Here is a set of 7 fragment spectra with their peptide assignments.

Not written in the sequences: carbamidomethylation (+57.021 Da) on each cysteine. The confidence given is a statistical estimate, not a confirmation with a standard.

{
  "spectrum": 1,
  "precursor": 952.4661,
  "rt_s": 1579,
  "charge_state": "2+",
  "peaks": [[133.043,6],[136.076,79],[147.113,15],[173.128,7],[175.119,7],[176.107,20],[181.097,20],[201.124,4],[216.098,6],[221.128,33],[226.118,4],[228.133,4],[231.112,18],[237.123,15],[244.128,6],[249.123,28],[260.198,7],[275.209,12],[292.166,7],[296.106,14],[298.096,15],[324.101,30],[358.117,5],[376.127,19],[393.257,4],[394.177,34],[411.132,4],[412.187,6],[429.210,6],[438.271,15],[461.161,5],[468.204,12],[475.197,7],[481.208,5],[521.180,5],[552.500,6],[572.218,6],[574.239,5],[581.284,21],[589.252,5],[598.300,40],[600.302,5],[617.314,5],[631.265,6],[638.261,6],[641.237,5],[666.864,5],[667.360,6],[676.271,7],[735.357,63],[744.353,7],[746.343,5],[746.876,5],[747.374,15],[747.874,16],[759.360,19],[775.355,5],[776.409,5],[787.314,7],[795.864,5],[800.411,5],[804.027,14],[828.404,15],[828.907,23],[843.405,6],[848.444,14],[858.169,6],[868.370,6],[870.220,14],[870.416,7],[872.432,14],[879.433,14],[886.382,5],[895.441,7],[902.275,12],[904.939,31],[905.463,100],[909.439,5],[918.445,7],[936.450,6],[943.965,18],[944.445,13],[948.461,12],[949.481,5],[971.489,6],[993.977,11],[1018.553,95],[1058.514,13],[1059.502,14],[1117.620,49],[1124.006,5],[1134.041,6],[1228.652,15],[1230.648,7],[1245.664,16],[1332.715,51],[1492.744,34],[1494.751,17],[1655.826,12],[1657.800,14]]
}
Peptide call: FTYCSQVLGLHCYKK
Estimated confidence: near certain
Also possible: -
Modifications: only the fixed ones | Organism: Homo sapiens | Precursor neutral mass: 1902.918 Da | Residues the ladder does not order: F1-T2
Peak assignments: 133.043: C(cam) immonium | 136.076: Y immonium | 147.113: y1 | 216.098: internal SQ | 221.128: a2 | 228.133: internal QV | 231.112: b2-H2O | 249.123: b2 | 275.209: y2 | 292.166: internal YK | 296.106: internal YC-CO | 298.096: internal HC | 324.101: internal YC | 358.117: internal CSQ-H2O | 376.127: internal CSQ | 394.177: b3-H2O | 411.132: internal YCS | 412.187: b3 | 438.271: y3 | 461.161: internal HCY | 468.204: internal GLHC | 475.197: internal CSQV | 572.218: b4 | 581.284: y4-NH3 | 589.252: internal HCYK | 598.300: y4 | 641.237: b5-H2O | 666.864: y11++ | 667.360: y11++ isotope | 735.357: y5 | 746.876: y12++ | 787.314: b6 | 828.404: y13++ | 828.907: y13++ isotope | 848.444: y6 | 868.370: b7-H2O | 870.416: b14-H2O++ | 886.382: b7 | 905.463: y7 | 943.965: p-NH3++ | 1018.553: y8 | 1117.620: y9 | 1228.652: y10-NH3 | 1245.664: y10 | 1332.715: y11 | 1492.744: y12 | 1655.826: y13

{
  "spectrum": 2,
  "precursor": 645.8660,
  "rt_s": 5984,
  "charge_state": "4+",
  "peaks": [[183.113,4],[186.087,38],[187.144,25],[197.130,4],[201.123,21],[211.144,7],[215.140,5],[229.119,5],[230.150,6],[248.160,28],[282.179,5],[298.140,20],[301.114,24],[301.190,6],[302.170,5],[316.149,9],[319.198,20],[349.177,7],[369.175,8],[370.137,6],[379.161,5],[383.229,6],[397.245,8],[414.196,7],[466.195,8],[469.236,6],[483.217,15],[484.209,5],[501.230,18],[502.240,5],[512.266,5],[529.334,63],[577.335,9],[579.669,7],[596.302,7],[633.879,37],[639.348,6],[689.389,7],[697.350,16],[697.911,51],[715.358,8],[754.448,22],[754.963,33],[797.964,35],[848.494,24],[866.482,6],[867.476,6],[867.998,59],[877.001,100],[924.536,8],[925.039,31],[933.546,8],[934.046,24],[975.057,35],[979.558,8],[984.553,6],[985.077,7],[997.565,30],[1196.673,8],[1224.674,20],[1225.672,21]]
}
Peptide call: NADLSITLGTSLQIRPSGNLPLATK
Estimated confidence: near certain
Also possible: -
Modifications: none | Organism: Homo sapiens | Precursor neutral mass: 2579.435 Da | Residues the ladder does not order: N1-A2, I6-T7, P16-L20, P21-L22, T24-K25
Peak assignments: 183.113: internal LS-H2O | 186.087: b2 | 187.144: internal IT-CO | 197.130: internal IT-H2O | 201.123: internal LS | 211.144: internal LP | 215.140: internal IT | 229.119: internal DL | 230.150: y2-H2O | 248.160: y2 | 282.179: internal PLA | 298.140: internal DLS-H2O | 301.114: b3 | 301.190: y3-H2O | 302.170: y3-NH3 | 316.149: internal DLS | 319.198: y3 | 383.229: internal PLAT | 414.196: b4 | 469.236: internal PSGNL | 483.217: b5-H2O | 484.209: b5-NH3 | 501.230: b5 | 529.334: y5 | 577.335: y11++ | 596.302: b6-H2O | 633.879: y12++ | 689.389: y13-NH3++ | 697.350: b7-H2O | 697.911: y13++ | 715.358: b7 | 754.448: y14++ | 797.964: y15++ | 848.494: y16++ | 867.998: y17-H2O++ | 877.001: y17++ | 924.536: y18-H2O++ | 925.039: y18-NH3++ | 933.546: y18++ | 975.057: y19-H2O++ | 979.558: y10-H2O | 997.565: y10

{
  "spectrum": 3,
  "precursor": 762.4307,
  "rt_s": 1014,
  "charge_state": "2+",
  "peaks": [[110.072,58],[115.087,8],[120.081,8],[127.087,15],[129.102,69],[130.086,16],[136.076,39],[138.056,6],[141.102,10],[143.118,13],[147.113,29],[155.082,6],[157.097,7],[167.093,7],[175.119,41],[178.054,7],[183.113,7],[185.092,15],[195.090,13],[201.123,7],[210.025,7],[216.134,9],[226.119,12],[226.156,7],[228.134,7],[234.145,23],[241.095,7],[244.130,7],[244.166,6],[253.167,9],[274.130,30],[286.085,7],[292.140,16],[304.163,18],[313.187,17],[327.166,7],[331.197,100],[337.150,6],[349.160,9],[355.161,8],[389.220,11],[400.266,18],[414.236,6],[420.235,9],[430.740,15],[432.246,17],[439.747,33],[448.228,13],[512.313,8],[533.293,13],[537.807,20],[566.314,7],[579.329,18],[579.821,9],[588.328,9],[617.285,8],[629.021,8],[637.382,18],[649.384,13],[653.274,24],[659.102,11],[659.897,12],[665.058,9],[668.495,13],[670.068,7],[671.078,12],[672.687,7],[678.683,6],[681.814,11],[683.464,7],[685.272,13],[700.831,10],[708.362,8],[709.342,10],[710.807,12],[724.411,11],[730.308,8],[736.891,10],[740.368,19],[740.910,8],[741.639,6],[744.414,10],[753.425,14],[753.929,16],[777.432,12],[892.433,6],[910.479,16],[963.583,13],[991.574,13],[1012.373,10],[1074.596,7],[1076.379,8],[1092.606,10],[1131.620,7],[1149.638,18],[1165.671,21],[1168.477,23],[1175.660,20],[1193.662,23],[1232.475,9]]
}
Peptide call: LRIEHQTITTPSK
Estimated confidence: near certain
Also possible: -
Modifications: none | Organism: Homo sapiens | Precursor neutral mass: 1522.847 Da | Residues the ladder does not order: L1-E4
Peak assignments: 110.072: H immonium | 129.102: y1-H2O | 130.086: y1-NH3 | 147.113: y1 | 216.134: y2-H2O | 234.145: y2 | 253.167: b2-NH3 | 313.187: y3-H2O | 331.197: y3 | 389.220: b6++ | 414.236: y4-H2O | 430.740: b7-H2O++ | 432.246: y4 | 439.747: b7++ | 512.313: b4 | 533.293: y5 | 537.807: b9-H2O++ | 588.328: b10-H2O++ | 649.384: b5 | 753.425: p-H2O++ | 753.929: p-NH3++ | 777.432: b6 | 991.574: b8 | 1074.596: b9-H2O | 1092.606: b9 | 1165.671: a10 | 1175.660: b10-H2O | 1193.662: b10

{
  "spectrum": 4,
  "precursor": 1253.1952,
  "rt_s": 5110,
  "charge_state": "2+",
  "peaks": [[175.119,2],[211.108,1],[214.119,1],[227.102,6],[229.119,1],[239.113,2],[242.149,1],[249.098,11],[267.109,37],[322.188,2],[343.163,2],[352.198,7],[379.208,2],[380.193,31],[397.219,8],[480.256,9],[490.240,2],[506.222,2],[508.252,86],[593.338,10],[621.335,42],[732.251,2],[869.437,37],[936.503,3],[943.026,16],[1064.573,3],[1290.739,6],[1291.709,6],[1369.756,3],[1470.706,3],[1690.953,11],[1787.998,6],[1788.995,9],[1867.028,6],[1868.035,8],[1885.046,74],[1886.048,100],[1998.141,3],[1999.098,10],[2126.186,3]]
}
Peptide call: (+42.01)-SHIQIPPGLTELLQGYTVEVLR
Estimated confidence: very likely
Also possible: -
Modifications: acetylation on the N-terminus | Organism: Homo sapiens | Precursor neutral mass: 2504.376 Da | Residues the ladder does not order: S1-H2, G8-E11, Q14-L21
Peak assignments: 175.119: y1 | 211.108: internal VE-H2O | 229.119: internal VE | 239.113: a2 | 242.149: internal IQ | 249.098: b2-H2O | 267.109: b2 | 352.198: a3 | 379.208: internal HIQ | 380.193: b3 | 480.256: a4 | 490.240: b4-H2O | 508.252: b4 | 593.338: a5 | 621.335: b5 | 943.026: y17++ | 1064.573: y9 | 1290.739: y11 | 1690.953: y15 | 1787.998: y16 | 1788.995: y16 isotope | 1867.028: y17-H2O | 1868.035: y17-H2O isotope | 1885.046: y17 | 1886.048: y17 isotope | 1998.141: y18 | 2126.186: y19

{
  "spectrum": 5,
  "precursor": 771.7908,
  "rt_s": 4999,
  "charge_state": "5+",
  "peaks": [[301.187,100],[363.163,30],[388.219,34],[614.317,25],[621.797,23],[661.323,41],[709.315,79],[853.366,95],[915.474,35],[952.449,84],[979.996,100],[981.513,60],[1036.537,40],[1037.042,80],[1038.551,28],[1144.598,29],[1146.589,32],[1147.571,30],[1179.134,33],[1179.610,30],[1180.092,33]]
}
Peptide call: SGPPGEEAQVASQFIADVIENSQIIQKEDLCISPGK
Estimated confidence: very likely
Also possible: -
Modifications: only the fixed ones | Organism: Homo sapiens | Precursor neutral mass: 3853.918 Da | Residues the ladder does not order: S1-Q9, V10-V18, N21-Q26, K27-I32, P34-K36
Peak assignments: 301.187: y3 | 363.163: internal SQF | 388.219: y4 | 853.366: b9 | 915.474: y16++ | 979.996: y17++ | 1036.537: y18++ | 1037.042: y18++ isotope | 1146.589: y10

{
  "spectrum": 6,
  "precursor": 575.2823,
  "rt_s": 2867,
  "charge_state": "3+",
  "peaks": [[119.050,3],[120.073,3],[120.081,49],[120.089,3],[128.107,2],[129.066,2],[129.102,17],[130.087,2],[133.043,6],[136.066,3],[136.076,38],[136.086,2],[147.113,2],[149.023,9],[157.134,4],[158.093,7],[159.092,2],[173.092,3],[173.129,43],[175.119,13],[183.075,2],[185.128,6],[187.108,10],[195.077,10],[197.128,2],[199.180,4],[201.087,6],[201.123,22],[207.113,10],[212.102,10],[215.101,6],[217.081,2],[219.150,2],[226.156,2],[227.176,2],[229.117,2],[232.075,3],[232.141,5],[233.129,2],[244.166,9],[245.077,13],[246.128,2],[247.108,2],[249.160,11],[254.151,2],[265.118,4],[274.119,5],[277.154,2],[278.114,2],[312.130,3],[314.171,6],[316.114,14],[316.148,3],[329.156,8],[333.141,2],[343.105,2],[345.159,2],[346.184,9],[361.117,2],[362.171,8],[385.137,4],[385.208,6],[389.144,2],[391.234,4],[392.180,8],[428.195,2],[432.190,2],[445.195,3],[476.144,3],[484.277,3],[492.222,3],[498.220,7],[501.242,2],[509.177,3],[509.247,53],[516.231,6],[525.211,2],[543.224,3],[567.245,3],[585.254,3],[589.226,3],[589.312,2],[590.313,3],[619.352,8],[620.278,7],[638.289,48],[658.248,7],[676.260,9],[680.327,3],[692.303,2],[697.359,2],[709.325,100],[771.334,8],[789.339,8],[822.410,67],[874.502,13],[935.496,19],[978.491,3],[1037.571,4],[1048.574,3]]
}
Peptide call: TVDEACLLLAEYNGR
Estimated confidence: near certain
Also possible: -
Modifications: only the fixed ones | Organism: Homo sapiens | Precursor neutral mass: 1722.825 Da | Residues the ladder does not order: T1-V2
Peak assignments: 133.043: C(cam) immonium | 136.076: Y immonium | 157.134: internal LA-CO | 158.093: y1-NH3 | 173.092: internal EA-CO | 173.129: a2 | 175.119: y1 | 183.075: internal EA-H2O | 185.128: internal LA | 187.108: internal VD-CO | 199.180: internal LL-CO | 201.087: internal EA | 201.123: b2 | 215.101: internal VD | 217.081: internal DE-CO | 227.176: internal LL | 232.075: internal AC | 232.141: y2 | 245.077: internal DE | 278.114: internal YN | 314.171: internal LAE | 316.114: internal DEA | 316.148: b3 | 329.156: y3-NH3 | 343.105: internal EAC-H2O | 345.159: internal ACL | 346.184: y3 | 361.117: internal EAC | 445.195: b4 | 476.144: internal DEAC | 492.222: y4-NH3 | 498.220: b5-H2O | 509.247: y4 | 516.231: b5 | 620.278: y5-H2O | 638.289: y5 | 658.248: b6-H2O | 676.260: b6 | 692.303: y6-NH3 | 709.325: y6 | 771.334: b7-H2O | 789.339: b7 | 822.410: y7 | 935.496: y8 | 1048.574: y9

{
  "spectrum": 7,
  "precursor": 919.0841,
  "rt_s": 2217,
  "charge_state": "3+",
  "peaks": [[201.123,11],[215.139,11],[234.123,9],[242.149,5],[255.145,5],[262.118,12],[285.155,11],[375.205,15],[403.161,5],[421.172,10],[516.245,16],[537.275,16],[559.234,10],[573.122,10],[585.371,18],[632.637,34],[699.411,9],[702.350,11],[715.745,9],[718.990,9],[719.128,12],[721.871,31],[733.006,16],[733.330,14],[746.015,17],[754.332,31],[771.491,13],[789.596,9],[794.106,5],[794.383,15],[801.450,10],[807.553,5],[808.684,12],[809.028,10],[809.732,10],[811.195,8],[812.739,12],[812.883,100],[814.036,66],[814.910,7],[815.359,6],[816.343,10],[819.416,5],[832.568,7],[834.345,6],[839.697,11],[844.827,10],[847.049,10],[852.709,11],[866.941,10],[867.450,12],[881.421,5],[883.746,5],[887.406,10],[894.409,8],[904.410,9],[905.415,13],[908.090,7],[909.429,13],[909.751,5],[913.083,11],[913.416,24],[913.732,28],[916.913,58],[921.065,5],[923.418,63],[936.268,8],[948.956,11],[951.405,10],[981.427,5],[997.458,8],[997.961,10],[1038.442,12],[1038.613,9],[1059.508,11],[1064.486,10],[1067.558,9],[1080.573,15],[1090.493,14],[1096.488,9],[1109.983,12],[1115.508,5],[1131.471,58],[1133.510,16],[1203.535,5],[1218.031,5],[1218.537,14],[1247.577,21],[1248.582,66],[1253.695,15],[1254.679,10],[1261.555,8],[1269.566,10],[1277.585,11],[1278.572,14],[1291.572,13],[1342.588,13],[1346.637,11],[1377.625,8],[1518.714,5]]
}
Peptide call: SLDNEWDRDYGRPLDEQESQFR
Estimated confidence: very likely
Also possible: -
Modifications: none | Organism: Homo sapiens | Precursor neutral mass: 2754.230 Da | Residues the ladder does not order: S1-L2, N4-E5, W6-D9, Y10-R12, P13-L14, Q17-E18, S19-R22
Peak assignments: 201.123: b2 | 537.275: y4 | 559.234: b5 | 754.332: b12++ | 794.383: y6 | 812.883: y13++ | 814.036: y19+++ | 905.415: y7-H2O | 913.083: p-H2O+++ | 913.416: p-NH3+++ | 916.913: b15++ | 923.418: y7 | 981.427: b16++ | 997.458: y16-NH3++ | 997.961: y16-NH3++ isotope | 1038.442: y8 | 1090.493: y17-NH3++ | 1109.983: b18++ | 1131.471: b9 | 1133.510: y9-H2O | 1248.582: y10 | 1269.566: y20-NH3++

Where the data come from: The specimen is from Homo sapiens. Sample details: strain: HEK293T; material: cells; treatment: paclitaxel (mitotic arrest); time: mitosis; medium: DMEM with 10% fetal bovine serum; extract: anti-FLAG immunoprecipitation, in-gel digest. Proteins were proteolysed with trypsin. MS2 spectra: HCD, acquired on Q Exactive HF.